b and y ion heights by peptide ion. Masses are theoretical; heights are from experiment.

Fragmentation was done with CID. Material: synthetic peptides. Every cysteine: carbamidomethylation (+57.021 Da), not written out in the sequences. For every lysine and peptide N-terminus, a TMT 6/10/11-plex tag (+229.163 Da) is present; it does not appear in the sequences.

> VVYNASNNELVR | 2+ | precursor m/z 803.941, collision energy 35
1278.644 , 100.0 [y11]
1179.575 , 86.5 [y10]
776.450 , 70.3 [b5]
1016.512 , 56.7 [y9]
329.239 , 51.4 [b1]
428.307 , 40.6 [b2]
705.413 , 37.8 [b4]
591.370 , 32.4 [b3]
902.469 , 32.4 [y8]
1220.611 , 32.4 [b9]
1432.763 , 29.7 [b11]
831.432 , 27.0 [y7]
744.400 , 24.3 [y6]
863.482 , 24.3 [b6]
516.314 , 16.2 [y4]
1091.568 , 16.2 [b8]
1333.695 , 16.2 [b10]
387.271 , 10.8 [y3]
630.357 , 10.8 [y5]
977.525 , 10.8 [b7]
590.291 , 8.1 [y10²⁺]
416.220 , 5.4 [y7²⁺]
274.187 , 2.7 [y2]
372.704 , 2.7 [y6²⁺]

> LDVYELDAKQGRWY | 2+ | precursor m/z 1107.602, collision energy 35
1137.637 , 100.0 [y7]
1077.567 , 90.0 [b7]
878.965 , 40.0 [y12²⁺]
458.281 , 25.0 [b2]
924.025 , 22.0 [b12²⁺]
849.456 , 20.0 [b5]
1365.748 , 12.0 [y9]
1756.922 , 12.0 [y12]
557.350 , 11.0 [b3]
569.322 , 10.0 [y7²⁺]
1017.065 , 10.0 [b13²⁺]
1252.664 , 10.0 [y8]
720.413 , 9.0 [b4]
962.540 , 9.0 [b6]
829.430 , 8.0 [y11²⁺]
1657.854 , 8.0 [y11]
1066.599 , 6.0 [y6]
1494.790 , 6.0 [y10]
1871.949 , 5.0 [y13]
581.283 , 4.0 [y4]
709.342 , 4.0 [y5]
1505.862 , 4.0 [b9]
343.254 , 3.0 [b1]
683.377 , 3.0 [y9²⁺]
936.478 , 3.0 [y13²⁺]
1148.604 , 3.0 [b8]
1633.920 , 3.0 [b10]
626.835 , 2.0 [y8²⁺]
747.899 , 2.0 [y10²⁺]
753.434 , 2.0 [b9²⁺]
817.464 , 2.0 [b10²⁺]
845.974 , 2.0 [b11²⁺]
1690.942 , 1.0 [b11]

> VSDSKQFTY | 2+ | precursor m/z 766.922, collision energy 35
1002.546 , 100.0 [y6]
531.298 , 98.0 [b3]
676.385 , 71.0 [b8²⁺]
552.327 , 48.0 [b6²⁺]
625.861 , 46.0 [b7²⁺]
1204.605 , 34.0 [y8]
329.239 , 16.0 [b1]
488.297 , 14.0 [b5²⁺]
1117.573 , 8.0 [y7]
416.271 , 7.0 [b2]
915.514 , 5.0 [y5]
618.330 , 4.0 [b4]
975.588 , 4.0 [b5]
1103.646 , 3.0 [b6]
602.806 , 2.0 [y8²⁺]

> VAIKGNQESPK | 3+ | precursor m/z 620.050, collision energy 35
765.456 , 100.0 [y10²⁺]
649.895 , 92.0 [b8²⁺]
473.328 , 67.0 [y2]
693.411 , 51.0 [b9²⁺]
521.345 , 48.0 [b6²⁺]
560.361 , 39.0 [y3]
585.374 , 39.0 [b7²⁺]
376.276 , 38.0 [y1]
673.396 , 29.0 [y8²⁺]
729.938 , 23.0 [y9²⁺]
435.812 , 22.0 [b4²⁺]
689.403 , 22.0 [y4]
329.239 , 20.0 [b1]
400.276 , 16.0 [b2]
513.360 , 15.0 [b3]
988.526 , 15.0 [y7]
464.323 , 9.0 [b5²⁺]
817.462 , 9.0 [y5]
931.505 , 5.0 [y6]
1385.815 , 5.0 [b9]
741.938 , 4.0 [b10²⁺]
1041.682 , 4.0 [b6]
1298.783 , 3.0 [b8]
409.234 , 2.0 [y5²⁺]
870.618 , 2.0 [b4]
237.168 , 1.0 [y2²⁺]
345.205 , 1.0 [y4²⁺]
494.767 , 1.0 [y7²⁺]
927.639 , 1.0 [b5]
1345.784 , 1.0 [y8]
1529.905 , 1.0 [y10]

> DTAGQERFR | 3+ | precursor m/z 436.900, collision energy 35
482.752 , 100.0 [y8²⁺]
494.256 , 37.0 [b7²⁺]
517.282 , 36.0 [b3]
345.197 , 32.0 [b1]
446.245 , 27.0 [b2]
574.303 , 26.0 [b4]
239.648 , 24.0 [y3²⁺]
322.187 , 17.0 [y2]
175.119 , 16.0 [y1]
567.791 , 16.0 [b8²⁺]
831.405 , 10.0 [b6]
702.362 , 9.0 [b5]
304.169 , 6.0 [y4²⁺]
396.709 , 5.0 [y6²⁺]
478.288 , 4.0 [y3]
368.198 , 2.0 [y5²⁺]
432.228 , 2.0 [y7²⁺]
607.331 , 2.0 [y4]

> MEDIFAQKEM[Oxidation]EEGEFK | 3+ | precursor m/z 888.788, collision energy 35
605.280 , 100.0 [b3]
838.451 , 57.1 [y5]
709.408 , 42.8 [y4]
775.918 , 42.8 [b9²⁺]
1030.542 , 42.8 [y13²⁺]
523.344 , 28.6 [y2]
711.397 , 28.6 [b8²⁺]
376.276 , 14.3 [y1]
490.253 , 14.3 [b2]
718.364 , 14.3 [b4]
865.433 , 14.3 [b5]
913.957 , 14.3 [b11²⁺]
936.470 , 14.3 [b6]
974.000 , 14.3 [y12²⁺]
978.478 , 14.3 [b12²⁺]
1071.510 , 14.3 [b14²⁺]
1145.045 , 14.3 [b15²⁺]

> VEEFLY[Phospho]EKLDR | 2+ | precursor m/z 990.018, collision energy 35
1804.917 , 100.0 [b10]
902.962 , 95.0 [b10²⁺]
760.488 , 56.0 [y4]
587.324 , 51.0 [b3]
458.281 , 44.0 [b2]
734.392 , 44.0 [b4]
847.476 , 39.0 [b5]
1219.549 , 33.0 [b7]
1392.713 , 33.0 [y8]
889.530 , 25.0 [y5]
761.381 , 21.0 [y9²⁺]
1090.506 , 20.0 [b6]
1132.560 , 19.0 [y6]
1245.644 , 18.0 [y7]
329.239 , 14.0 [b1]
845.449 , 14.0 [b9²⁺]
1521.755 , 13.0 [y9]
788.907 , 8.0 [b8²⁺]
825.903 , 8.0 [y10²⁺]
1576.806 , 8.0 [b8]
1650.798 , 8.0 [y10]
696.860 , 6.0 [y8²⁺]
1689.891 , 5.0 [b9]
403.230 , 3.0 [y3]
290.146 , 2.0 [y2]

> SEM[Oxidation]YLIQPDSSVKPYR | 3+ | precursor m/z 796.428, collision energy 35
533.316 , 100.0 [y7²⁺]
639.356 , 33.3 [y9²⁺]
1277.705 , 33.3 [y9]
756.344 , 22.2 [b4]
869.428 , 22.2 [b5]
982.512 , 22.2 [b6]
1110.570 , 22.2 [b7]
435.235 , 11.1 [y3]
703.385 , 11.1 [y10²⁺]
977.024 , 11.1 [b13²⁺]
1107.082 , 11.1 [b15²⁺]
1322.650 , 11.1 [b9]

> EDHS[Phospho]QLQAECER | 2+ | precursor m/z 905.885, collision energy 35
474.240 , 100.0 [b2]
1337.530 , 40.0 [y10]
664.272 , 32.0 [y5]
1033.473 , 29.0 [y8]
792.331 , 22.0 [y6]
611.299 , 19.0 [b3]
464.192 , 15.0 [y3]
1147.498 , 15.0 [b7]
593.235 , 13.0 [y4]
778.297 , 13.0 [b4]
818.829 , 13.0 [b11²⁺]
359.213 , 12.0 [b1]
1347.578 , 12.0 [b9]
1019.440 , 10.0 [b6]
1200.471 , 6.0 [y9]
1218.535 , 6.0 [b8]
1452.557 , 4.0 [y11]
1636.651 , 4.0 [b11]
304.162 , 2.0 [y2]
510.223 , 2.0 [b6²⁺]
600.739 , 2.0 [y9²⁺]
609.771 , 2.0 [b8²⁺]
726.782 , 2.0 [y11²⁺]
517.240 , 1.0 [y8²⁺]
574.253 , 1.0 [b7²⁺]
669.269 , 1.0 [y10²⁺]
674.293 , 1.0 [b9²⁺]
754.308 , 1.0 [b10²⁺]

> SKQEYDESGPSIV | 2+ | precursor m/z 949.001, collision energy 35
833.920 , 100.0 [b11²⁺]
605.329 , 85.1 [b6²⁺]
890.462 , 56.7 [b12²⁺]
741.877 , 43.3 [b9²⁺]
713.367 , 31.3 [b8²⁺]
1209.652 , 31.3 [b6]
669.851 , 28.4 [b7²⁺]
802.519 , 25.4 [b3]
931.561 , 23.9 [b4]
790.404 , 19.4 [b10²⁺]
1338.694 , 11.9 [b7]
1425.726 , 10.4 [b8]
1482.748 , 10.4 [b9]
1094.625 , 7.5 [b5]
674.460 , 4.5 [b2]
688.351 , 4.5 [y7]
803.378 , 4.5 [y8]
415.255 , 3.0 [y4]
1095.484 , 3.0 [y10]
472.277 , 1.5 [y5]
559.309 , 1.5 [y6]

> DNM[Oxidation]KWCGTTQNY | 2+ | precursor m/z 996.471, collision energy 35
905.934 , 100.0 [b11²⁺]
848.913 , 41.0 [b10²⁺]
963.533 , 36.0 [b4]
734.360 , 15.0 [b8²⁺]
345.197 , 13.0 [b1]
784.884 , 12.0 [b9²⁺]
1149.613 , 10.0 [b5]
843.330 , 9.0 [y7]
1647.746 , 8.0 [y11]
655.325 , 7.0 [b6²⁺]
1309.643 , 7.0 [b6]
1386.667 , 5.0 [y9]
459.240 , 4.0 [b2]
683.299 , 4.0 [y6]
1029.409 , 4.0 [y8]
1467.713 , 4.0 [b8]
824.376 , 3.0 [y11²⁺]
1568.760 , 3.0 [b9]
606.275 , 2.0 [b3]
693.837 , 2.0 [y9²⁺]
767.355 , 2.0 [y10²⁺]
1366.665 , 2.0 [b7]
1533.703 , 2.0 [y10]
424.183 , 1.0 [y3]
525.230 , 1.0 [y4]
626.278 , 1.0 [y5]

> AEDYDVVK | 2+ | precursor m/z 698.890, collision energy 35
545.277 , 100.0 [b3]
823.367 , 89.0 [b5]
852.503 , 86.0 [y5]
574.413 , 85.0 [y3]
376.276 , 35.0 [y1]
1021.504 , 26.0 [b7]
689.440 , 25.0 [y4]
922.436 , 21.0 [b6]
475.344 , 19.0 [y2]
967.530 , 17.0 [y6]
430.250 , 14.0 [b2]
301.207 , 10.0 [b1]
1096.572 , 10.0 [y7]
708.340 , 6.0 [b4]